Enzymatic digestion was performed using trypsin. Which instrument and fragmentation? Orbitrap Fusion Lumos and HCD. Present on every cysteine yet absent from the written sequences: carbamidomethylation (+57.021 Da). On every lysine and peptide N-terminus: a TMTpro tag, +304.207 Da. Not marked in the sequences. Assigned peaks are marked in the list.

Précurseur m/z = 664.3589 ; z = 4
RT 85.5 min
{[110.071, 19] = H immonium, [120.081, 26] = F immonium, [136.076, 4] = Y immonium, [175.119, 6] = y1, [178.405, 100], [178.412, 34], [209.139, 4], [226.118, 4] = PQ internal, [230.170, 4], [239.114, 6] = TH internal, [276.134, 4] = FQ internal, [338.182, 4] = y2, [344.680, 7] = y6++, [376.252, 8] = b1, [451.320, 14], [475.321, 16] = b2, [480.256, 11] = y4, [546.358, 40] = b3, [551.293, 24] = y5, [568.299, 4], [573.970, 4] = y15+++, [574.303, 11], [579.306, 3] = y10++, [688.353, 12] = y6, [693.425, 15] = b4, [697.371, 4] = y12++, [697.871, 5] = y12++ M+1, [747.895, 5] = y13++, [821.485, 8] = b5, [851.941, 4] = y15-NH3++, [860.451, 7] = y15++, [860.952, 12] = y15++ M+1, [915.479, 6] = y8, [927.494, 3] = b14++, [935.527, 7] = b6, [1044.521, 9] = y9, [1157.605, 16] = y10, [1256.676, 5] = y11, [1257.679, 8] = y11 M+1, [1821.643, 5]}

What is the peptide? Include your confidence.
  AVAFQNPQTHVIENLHAAAYR: 99%

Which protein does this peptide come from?
Cytochrome b-c1 complex subunit 2, mitochondrial (UQCRC2, P22695), residues 163 to 183.

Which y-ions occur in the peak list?
y1, y2, y4, y5, y6, y8, y9, y10, y11, y12, y13 and y15.

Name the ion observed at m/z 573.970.
The ion y15+++ gives the peak at m/z 573.970; it corresponds to the last 15 residues (PQTHVIENLHAAAYR), charge 3+.